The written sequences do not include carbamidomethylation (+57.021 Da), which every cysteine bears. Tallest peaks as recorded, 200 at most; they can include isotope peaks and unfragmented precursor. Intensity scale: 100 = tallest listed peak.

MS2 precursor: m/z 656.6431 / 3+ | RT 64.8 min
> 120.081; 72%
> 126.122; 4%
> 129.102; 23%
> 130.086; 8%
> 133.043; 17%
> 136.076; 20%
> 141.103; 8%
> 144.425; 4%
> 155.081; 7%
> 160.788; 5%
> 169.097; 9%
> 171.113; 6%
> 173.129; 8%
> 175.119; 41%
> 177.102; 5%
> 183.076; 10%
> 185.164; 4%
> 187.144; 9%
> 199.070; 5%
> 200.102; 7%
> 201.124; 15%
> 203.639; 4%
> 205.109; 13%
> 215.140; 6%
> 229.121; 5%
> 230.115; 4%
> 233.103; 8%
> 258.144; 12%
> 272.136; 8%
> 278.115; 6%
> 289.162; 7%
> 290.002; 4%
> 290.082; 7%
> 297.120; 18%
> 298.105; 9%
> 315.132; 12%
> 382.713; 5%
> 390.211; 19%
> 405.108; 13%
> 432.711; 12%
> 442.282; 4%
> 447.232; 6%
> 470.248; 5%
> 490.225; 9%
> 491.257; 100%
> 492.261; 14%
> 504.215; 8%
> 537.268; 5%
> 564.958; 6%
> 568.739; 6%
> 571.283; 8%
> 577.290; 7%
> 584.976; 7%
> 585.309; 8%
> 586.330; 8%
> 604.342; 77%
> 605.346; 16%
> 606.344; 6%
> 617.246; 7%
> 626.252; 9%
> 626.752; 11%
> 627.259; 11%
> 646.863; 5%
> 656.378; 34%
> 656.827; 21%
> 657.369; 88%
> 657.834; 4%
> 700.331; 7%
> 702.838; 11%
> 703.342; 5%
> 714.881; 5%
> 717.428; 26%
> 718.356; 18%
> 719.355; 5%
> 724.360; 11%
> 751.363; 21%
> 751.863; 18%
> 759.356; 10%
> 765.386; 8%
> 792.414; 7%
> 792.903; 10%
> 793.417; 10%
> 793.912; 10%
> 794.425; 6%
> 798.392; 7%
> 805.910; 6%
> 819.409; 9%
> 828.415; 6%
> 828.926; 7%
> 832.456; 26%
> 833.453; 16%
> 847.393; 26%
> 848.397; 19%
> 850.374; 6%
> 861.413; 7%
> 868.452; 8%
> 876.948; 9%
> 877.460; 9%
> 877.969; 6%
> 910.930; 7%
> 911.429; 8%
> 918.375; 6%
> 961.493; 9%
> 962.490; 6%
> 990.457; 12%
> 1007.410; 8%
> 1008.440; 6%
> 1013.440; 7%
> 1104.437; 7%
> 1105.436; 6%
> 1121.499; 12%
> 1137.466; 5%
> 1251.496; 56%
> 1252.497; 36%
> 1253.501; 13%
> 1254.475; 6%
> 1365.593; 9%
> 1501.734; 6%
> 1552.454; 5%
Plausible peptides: not identified
Measured neutral mass: 1966.907 Da

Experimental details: Proteins were proteolysed with trypsin. Recorded on Q Exactive HF.